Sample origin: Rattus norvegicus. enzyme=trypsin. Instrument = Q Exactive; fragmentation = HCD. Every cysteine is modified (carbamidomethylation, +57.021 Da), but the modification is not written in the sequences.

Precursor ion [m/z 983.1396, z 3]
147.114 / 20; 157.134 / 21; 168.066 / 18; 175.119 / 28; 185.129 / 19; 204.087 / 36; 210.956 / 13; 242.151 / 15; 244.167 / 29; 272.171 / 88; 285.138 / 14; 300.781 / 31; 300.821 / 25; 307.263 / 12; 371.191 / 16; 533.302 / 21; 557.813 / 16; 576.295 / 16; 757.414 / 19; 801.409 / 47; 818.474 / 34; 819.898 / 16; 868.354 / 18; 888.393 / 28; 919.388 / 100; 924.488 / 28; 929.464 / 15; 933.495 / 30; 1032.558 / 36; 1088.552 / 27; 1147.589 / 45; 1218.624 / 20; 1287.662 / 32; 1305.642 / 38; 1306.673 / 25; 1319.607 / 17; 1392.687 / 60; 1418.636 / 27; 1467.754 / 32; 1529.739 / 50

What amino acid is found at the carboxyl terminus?
R, that is, arginine.

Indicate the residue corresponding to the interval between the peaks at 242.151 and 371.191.
Observed 129.040, residue mass 129.043, matched to glutamate (E).

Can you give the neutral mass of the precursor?
The m/z less the proton mass (1.00728), all multiplied by 3, is 2946.397 Da.

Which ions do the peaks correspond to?
a2: 157.134
y1: 175.119
b2: 185.129
b3: 242.151
b4: 371.191
y5: 533.302
y8: 818.474
b9: 888.393
y9: 933.495
y10: 1032.558
y11: 1147.589
y12: 1218.624
y13-H2O: 1287.662
y13: 1305.642
b12: 1319.607
y14: 1392.687
b13: 1418.636
y15: 1529.739

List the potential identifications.
  LAGECGGKN[Deamidated]FHFVHSSADVDSVVSGTLR (prob. 85%)